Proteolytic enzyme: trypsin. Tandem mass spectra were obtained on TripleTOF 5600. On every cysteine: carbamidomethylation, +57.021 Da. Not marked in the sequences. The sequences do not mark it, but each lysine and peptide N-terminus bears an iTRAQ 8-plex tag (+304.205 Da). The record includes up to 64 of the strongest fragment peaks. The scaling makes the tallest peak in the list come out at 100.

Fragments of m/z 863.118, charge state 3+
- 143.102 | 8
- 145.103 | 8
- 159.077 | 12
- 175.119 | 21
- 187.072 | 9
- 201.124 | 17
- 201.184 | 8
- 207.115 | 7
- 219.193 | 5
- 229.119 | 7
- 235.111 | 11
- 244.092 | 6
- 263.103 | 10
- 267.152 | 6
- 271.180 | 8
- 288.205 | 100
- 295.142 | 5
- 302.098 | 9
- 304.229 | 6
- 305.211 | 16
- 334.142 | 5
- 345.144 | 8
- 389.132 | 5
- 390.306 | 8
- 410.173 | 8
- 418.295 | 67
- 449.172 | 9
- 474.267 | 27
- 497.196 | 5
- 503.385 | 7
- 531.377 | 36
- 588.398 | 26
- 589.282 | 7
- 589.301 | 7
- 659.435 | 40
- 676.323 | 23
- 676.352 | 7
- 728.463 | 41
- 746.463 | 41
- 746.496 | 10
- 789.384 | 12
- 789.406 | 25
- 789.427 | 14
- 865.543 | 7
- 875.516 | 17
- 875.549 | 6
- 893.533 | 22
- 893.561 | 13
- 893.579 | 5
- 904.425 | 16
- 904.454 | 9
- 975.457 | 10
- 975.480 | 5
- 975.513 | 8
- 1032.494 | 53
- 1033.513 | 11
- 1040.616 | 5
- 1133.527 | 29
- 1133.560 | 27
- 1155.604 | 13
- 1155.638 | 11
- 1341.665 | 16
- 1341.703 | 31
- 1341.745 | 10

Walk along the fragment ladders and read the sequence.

Precursor at m/z 863.118 and 3+, hence neutral mass 2586.332 Da.

The y series goes from the C-terminus, and its starting value is water plus a proton (19.018):
y1 175.119: +156.101 = R
y2 288.205: +113.086 = L/I
y ion 474.267: +186.062 = a gap (could be W, or A + D, or E + G, in either order)
y ion 589.301: +115.034 = D
y ion 676.323: +87.022 = S
y ion 789.406: +113.083 = L/I
y ion 904.425: +115.019 = D
y ion 975.480: +71.055 = A
y ion 1032.494: +57.014 = G
y ion 1133.527: +101.033 = T
From the last y ion to the whole peptide (MH+): 1453.81 = a gap, left open

Series: b; read from: N-terminus; start: a proton (1.007):
b1 418.295: +417.288 = L/I with the terminal +304.21
b2 531.377: +113.082 = L/I
b3 588.398: +57.021 = G
b4 659.435: +71.037 = A
b5 746.463: +87.028 = S
b6 893.533: +147.070 = F
b7 1040.616: +147.083 = F
b8 1155.638: +115.022 = D
b ion 1341.703: +186.065 = a gap (could be W, or A + D, or E + G, in either order)

Across the two ladders, b 1341.703 to the complement of y 1133.527: 113.12 = L/I

The steps fix LLGASFFD[186.065]LTGADLSD[186.062]LR, where a mass stands for residues that they leave open. Read L as L or I.

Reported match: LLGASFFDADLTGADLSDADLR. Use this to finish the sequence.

AD weighs 186.064, for the gap of 186.065.
AD weighs 186.064, for the gap of 186.062.
The peptide's calculated mass is 2586.312 Da.

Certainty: 99%
Fragment annotation:
int AS	159.077
y1	175.119
int DA	187.072
int LS	201.124
int DL	229.119
int GAD	244.092
int FD	263.103
y2-NH3	271.180
y2	288.205
int FF	295.142
int DAD	302.098
whole tag	305.211
int SDAD	389.132
a1	390.306
b1	418.295
y4	474.267
a2	503.385
b2	531.377
b3	588.398
y5	589.301
b4	659.435
y6	676.323
b5-H2O	728.463
b5	746.463
y7	789.406
a6	865.543
b6-H2O	875.516
b6	893.533
y8	904.425
y9	975.480
y10	1032.494
b7	1040.616
y11	1133.527
b8	1155.638
b10	1341.703